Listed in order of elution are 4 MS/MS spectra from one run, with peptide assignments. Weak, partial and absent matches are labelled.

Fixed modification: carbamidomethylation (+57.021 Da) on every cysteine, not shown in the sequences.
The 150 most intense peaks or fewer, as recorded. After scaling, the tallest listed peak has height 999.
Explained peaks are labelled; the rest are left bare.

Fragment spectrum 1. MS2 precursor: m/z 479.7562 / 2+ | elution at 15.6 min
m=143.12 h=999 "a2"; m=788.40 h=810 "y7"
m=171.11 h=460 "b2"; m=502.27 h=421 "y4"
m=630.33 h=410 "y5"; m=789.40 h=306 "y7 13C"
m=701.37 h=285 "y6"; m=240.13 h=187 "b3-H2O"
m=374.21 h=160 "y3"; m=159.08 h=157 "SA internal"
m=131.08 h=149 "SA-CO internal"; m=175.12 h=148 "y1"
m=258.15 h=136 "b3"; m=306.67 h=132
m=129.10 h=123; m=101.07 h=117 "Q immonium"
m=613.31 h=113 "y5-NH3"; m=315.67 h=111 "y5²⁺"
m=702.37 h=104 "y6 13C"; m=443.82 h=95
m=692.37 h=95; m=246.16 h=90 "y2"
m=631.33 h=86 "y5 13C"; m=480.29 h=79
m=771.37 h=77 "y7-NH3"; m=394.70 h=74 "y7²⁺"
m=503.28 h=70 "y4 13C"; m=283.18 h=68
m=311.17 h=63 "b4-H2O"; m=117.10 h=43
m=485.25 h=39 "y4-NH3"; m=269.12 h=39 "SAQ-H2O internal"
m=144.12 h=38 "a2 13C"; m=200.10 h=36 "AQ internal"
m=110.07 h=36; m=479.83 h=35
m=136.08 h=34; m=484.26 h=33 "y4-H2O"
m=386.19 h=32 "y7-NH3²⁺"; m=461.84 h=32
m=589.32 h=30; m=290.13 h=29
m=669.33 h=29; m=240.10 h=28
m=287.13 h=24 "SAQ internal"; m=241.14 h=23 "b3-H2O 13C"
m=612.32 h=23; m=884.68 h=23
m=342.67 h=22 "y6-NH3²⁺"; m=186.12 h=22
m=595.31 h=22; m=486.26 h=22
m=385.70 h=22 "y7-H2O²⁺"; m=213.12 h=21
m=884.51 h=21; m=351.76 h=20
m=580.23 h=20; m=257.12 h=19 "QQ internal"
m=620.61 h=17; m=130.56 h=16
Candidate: GLSAQQQAR
Chance of being right: 0.99
Alternatives: none
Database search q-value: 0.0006 | Protein match: Chromogranin-A (Chga, P26339) | Residues: 223-231

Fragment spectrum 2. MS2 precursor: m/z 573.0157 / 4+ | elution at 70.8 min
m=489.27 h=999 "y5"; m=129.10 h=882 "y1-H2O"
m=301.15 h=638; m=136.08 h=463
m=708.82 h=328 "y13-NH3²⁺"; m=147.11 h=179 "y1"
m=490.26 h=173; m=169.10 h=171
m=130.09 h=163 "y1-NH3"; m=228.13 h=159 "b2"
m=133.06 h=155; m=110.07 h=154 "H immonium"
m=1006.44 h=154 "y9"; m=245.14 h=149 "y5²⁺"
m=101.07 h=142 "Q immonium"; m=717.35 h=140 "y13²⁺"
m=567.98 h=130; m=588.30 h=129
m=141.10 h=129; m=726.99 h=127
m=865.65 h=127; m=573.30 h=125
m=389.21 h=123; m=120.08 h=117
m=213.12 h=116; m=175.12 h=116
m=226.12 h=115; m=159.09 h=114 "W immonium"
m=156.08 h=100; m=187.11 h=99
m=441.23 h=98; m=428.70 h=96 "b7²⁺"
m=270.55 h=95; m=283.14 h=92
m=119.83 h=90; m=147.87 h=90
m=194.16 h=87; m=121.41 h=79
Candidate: LNMHM(+15.99)NVQNGKWESDPSGTK
Chance of being right: 0.50
Alternatives: LNM(+15.99)HMNVQNGKWESDPSGTK (0.40)
Protein match: Amyloid-beta precursor protein (App, P12023) | Residues: 41-60

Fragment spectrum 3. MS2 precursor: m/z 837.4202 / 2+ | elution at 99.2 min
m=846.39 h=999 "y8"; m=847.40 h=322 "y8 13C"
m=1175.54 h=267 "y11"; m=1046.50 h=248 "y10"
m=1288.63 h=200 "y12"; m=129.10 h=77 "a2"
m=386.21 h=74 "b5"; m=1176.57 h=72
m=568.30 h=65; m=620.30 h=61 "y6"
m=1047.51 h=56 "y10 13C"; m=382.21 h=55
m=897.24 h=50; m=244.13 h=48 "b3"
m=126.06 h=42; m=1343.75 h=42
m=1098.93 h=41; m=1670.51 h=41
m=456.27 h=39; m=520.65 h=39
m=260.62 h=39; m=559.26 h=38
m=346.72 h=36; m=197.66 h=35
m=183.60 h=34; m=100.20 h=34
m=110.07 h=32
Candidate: GVSAALESLPESPSSSR
Chance of being right: 0.90
Alternatives: none
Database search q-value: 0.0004

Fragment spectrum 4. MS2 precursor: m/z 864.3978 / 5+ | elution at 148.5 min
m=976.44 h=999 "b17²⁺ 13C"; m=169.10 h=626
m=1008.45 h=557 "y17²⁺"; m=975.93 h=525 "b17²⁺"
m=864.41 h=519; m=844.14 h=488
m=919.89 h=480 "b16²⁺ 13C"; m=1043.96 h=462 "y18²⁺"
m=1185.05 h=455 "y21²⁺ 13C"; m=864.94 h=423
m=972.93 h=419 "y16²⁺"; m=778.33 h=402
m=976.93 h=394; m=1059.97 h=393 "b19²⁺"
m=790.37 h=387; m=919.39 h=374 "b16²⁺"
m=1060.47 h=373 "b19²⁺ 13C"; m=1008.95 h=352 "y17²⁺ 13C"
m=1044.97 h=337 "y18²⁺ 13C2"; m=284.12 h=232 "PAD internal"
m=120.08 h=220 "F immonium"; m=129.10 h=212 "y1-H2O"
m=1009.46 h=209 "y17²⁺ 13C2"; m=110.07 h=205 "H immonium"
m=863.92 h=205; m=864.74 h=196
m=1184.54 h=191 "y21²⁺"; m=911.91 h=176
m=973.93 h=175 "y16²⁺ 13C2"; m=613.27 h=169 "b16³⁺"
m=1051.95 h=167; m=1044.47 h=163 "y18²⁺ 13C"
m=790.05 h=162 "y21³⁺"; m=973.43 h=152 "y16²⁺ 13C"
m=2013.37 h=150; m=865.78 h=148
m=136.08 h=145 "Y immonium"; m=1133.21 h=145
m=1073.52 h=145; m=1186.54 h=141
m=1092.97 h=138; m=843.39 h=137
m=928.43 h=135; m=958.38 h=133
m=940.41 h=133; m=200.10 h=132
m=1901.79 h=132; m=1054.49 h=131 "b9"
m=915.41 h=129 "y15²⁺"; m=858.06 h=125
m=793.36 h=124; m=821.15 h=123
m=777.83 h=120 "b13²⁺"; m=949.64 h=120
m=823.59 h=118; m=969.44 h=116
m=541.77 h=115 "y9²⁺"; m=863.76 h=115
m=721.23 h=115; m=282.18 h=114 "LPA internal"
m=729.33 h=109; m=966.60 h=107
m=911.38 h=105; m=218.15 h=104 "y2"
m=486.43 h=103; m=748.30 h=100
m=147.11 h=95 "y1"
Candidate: KAHCLSEVEHDTM(+15.99)PADLPAIAADFVEDQEVCKNYAEAK
Chance of being right: 0.90
Alternatives: none
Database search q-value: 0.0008 | Protein match: Albumin (Alb, P07724) | Residues: 310-347

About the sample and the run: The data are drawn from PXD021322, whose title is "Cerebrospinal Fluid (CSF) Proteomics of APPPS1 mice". The specimen is from Mus musculus. Sample conditions: material: cerebrospinal fluid; time: adult. Digested with trypsin. Acquisition details: instrument Q Exactive, fragmentation HCD.